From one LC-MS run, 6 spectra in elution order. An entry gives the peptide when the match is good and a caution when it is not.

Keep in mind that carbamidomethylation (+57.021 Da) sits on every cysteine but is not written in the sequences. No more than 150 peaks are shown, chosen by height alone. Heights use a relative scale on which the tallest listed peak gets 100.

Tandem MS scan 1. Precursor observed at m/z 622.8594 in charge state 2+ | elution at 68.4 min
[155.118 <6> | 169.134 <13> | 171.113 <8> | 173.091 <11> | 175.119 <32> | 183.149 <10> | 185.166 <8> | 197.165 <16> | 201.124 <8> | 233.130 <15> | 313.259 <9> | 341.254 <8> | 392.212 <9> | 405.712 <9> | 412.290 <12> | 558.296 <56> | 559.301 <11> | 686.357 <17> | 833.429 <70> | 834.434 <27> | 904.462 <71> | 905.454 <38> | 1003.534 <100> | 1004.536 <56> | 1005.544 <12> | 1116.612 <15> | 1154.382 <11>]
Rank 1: KIVAFQPTNAR
Confidence: 0.99
Precursor error: +0.4 ppm | Share of listed intensity explained: 77% | Cleavages seen: 7 of 10 | Residues the ladder does not order: P7-A10
Peak assignments: {"1003.534": "y9", "904.462": "y8", "833.429": "y7", "558.296": "y5", "1004.536": "y9 iso1", "175.119": "y1", "834.434": "y7 iso1", "686.357": "y6", "1116.612": "y10", "412.290": "b4", "1005.544": "y9 iso2", "559.301": "y5 iso1", "313.259": "a3", "341.254": "b3", "171.113": "internal-VA"}

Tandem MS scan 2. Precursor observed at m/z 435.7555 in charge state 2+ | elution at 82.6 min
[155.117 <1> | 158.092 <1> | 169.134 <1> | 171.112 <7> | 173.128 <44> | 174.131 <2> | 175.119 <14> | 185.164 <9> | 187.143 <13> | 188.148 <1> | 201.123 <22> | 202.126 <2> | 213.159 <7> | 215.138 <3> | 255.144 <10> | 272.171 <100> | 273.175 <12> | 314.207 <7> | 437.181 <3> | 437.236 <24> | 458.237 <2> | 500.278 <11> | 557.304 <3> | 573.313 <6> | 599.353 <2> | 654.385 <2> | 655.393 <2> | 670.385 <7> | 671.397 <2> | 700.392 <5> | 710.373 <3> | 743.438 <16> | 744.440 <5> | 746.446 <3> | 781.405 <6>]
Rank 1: SLLVADPR
Confidence: 0.80
Peak assignments: {"272.171": "y2", "173.128": "a2", "201.123": "b2", "175.119": "y1", "273.175": "y2 iso1", "255.144": "y2-NH3", "185.164": "internal-LV-CO", "171.112": "internal-VA", "670.385": "y6", "213.159": "internal-LV", "314.207": "b3", "557.304": "y5", "174.131": "a2 iso1", "458.237": "y4", "202.126": "b2 iso1", "158.092": "y1-NH3"}

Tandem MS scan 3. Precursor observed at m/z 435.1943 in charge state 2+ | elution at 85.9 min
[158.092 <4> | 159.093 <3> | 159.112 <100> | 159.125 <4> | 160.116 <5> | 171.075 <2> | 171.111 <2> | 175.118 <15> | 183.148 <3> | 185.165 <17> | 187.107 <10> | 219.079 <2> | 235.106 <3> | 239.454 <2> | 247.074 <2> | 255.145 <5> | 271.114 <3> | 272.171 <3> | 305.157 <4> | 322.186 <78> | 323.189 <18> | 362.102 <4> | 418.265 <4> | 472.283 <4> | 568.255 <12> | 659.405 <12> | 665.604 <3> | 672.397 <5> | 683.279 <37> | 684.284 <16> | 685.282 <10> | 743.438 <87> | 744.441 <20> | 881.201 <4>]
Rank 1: SVDMDFR
Confidence: 0.65
Peak assignments: {"159.112": "a2", "322.186": "y2", "683.279": "y5", "323.189": "y2 iso1", "684.284": "y5 iso1", "175.118": "y1", "568.255": "y4", "187.107": "b2", "685.282": "y5 iso2", "160.116": "a2 iso1", "305.157": "y2-NH3", "362.102": "internal-DMD", "158.092": "y1-NH3", "247.074": "internal-DM", "219.079": "internal-DM-CO"}

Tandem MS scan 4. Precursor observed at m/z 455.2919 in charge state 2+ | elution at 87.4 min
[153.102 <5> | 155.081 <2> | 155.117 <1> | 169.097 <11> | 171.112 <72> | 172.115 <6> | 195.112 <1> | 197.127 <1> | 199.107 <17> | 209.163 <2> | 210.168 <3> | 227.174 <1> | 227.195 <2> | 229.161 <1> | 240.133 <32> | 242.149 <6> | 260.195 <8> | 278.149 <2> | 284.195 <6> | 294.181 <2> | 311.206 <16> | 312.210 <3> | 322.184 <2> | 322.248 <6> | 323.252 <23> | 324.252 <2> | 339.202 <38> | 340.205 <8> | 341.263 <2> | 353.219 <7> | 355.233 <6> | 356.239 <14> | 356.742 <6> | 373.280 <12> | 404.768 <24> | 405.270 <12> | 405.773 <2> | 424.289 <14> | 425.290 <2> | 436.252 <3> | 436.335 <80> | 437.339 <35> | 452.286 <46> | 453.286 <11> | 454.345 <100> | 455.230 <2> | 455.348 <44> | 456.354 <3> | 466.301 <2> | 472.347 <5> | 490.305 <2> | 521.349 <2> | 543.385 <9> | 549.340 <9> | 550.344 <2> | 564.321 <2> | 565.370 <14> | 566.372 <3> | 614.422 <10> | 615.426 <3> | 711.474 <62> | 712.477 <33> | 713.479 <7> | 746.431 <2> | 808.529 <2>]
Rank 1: TPPAAVLIK
Confidence: 0.98
Precursor error: -0.3 ppm | Share of listed intensity explained: 58% | Cleavages seen: 7 of 8 | Residues the ladder does not order: I8-K9
Peak assignments: {"171.112": "a2", "711.474": "y7", "452.286": "internal-PAAVL", "339.202": "internal-PAAV", "712.477": "y7 iso1", "240.133": "internal-PAA", "404.768": "y8²⁺", "199.107": "b2", "565.370": "internal-PAAVLI", "356.239": "y7²⁺", "373.280": "y3", "405.270": "y8²⁺ iso1", "453.286": "internal-PAAVL iso1", "169.097": "internal-PA", "614.422": "y6", "549.340": "internal-PPAAVL", "543.385": "y5", "340.205": "internal-PAAV iso1", "260.195": "y2", "713.479": "y7 iso2", "356.742": "y7²⁺ iso1", "355.233": "internal-AAVL", "172.115": "a2 iso1", "242.149": "internal-AAV", "284.195": "internal-AVL", "472.347": "y4", "566.372": "internal-PAAVLI iso1", "615.426": "y6 iso1", "436.252": "internal-PPAAV", "808.529": "y8", "550.344": "internal-PPAAVL iso1", "405.773": "y8²⁺ iso2", "278.149": "b3-H2O", "195.112": "internal-PP", "227.174": "internal-LI"}

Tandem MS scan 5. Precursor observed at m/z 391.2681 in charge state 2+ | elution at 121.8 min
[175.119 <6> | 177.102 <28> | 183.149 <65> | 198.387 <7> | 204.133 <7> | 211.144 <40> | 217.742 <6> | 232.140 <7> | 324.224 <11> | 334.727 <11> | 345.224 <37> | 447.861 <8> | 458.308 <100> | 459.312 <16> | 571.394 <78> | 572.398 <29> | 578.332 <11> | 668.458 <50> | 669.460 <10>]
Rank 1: IPLLIGR
Confidence: 0.90
Precursor error: -0.7 ppm | Share of listed intensity explained: 76% | Cleavages seen: 6 of 6 | Residues the ladder does not order: none
Peak assignments: {"458.308": "y4", "571.394": "y5", "183.149": "a2", "211.144": "b2", "345.224": "y3", "572.398": "y5 iso1", "459.312": "y4 iso1", "324.224": "b3", "334.727": "y6²⁺", "232.140": "y2", "175.119": "y1"}

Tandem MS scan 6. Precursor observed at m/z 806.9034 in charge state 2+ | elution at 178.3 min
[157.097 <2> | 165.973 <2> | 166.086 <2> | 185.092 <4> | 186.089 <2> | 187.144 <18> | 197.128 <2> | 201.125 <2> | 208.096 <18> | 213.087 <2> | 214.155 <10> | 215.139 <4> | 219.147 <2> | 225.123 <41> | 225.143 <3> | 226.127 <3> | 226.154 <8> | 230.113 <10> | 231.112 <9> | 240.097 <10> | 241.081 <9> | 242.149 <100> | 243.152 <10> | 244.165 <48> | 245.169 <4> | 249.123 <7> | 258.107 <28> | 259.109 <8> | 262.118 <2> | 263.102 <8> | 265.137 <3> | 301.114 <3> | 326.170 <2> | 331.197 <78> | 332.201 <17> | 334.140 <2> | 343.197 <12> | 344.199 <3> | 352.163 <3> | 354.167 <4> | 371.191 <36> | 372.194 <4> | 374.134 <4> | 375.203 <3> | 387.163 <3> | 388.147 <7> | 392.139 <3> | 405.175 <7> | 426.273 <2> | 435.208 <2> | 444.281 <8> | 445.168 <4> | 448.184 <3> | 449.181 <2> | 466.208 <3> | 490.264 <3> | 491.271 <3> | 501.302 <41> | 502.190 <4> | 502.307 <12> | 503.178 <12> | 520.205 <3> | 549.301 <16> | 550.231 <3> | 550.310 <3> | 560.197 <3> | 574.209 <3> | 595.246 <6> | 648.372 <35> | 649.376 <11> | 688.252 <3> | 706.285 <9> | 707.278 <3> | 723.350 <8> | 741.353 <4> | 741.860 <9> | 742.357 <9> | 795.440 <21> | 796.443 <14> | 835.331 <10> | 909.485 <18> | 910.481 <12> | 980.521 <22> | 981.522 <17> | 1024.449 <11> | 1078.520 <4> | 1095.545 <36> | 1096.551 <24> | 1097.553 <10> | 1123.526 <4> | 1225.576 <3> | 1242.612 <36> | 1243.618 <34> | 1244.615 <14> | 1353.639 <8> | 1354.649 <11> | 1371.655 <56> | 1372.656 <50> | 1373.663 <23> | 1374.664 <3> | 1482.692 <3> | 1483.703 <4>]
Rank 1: no confident match

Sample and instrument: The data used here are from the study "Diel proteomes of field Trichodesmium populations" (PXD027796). Experimental condition: organism: Trichodesmium; material: colonies of mixed morphology; setting: open ocean surface, subtropical Atlantic; extract: SDS protein extract, tryptic digest. The enzyme used for digestion was trypsin. Source instrument: Q Exactive HF.